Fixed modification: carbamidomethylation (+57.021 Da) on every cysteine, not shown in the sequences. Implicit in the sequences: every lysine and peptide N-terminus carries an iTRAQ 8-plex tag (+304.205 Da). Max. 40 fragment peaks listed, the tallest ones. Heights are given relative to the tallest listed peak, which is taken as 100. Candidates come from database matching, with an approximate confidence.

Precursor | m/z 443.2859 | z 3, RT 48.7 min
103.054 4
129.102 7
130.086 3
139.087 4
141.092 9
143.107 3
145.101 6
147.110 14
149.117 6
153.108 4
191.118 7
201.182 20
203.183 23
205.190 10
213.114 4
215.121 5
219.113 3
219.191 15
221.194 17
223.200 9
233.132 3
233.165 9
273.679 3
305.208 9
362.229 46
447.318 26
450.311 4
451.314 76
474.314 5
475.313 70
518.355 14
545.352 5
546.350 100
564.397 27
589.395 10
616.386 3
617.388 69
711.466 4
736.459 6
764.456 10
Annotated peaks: int AF-CO 191.118 | int AF 219.113 | intact tag 305.208 | b1 362.229 | a2 447.318 | y1 451.314 | b2 475.313 | a3 518.355 | b3 546.350 | y2 564.397 | a4 589.395 | b4 617.388 | y3 711.466 | a5 736.459 | b5 764.456
ID: GLAAFLK
P(correct): 0.99
Modifications: only the fixed ones | Chemical formula: C49[13C]14H106N14[15N]2O14 | Monoisotopic mass: 1326.8485 Da | Matched intensity: 71% | Protein match: Splicing factor 3B subunit 1 (SF3B1, A0A452EPL1) | Location: 742-748 | Taxon: Capra hircus | Neutral mass: 1326.836 Da

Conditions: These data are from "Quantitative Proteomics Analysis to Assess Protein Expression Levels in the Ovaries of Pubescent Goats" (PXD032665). The sample was prepared from Capra hircus. Conditions of this sample: strain: Anhui white goat; material: ovary; itraq mix: prepubertal and pubertal ovaries. Digestion: trypsin. Run on Q Exactive HF.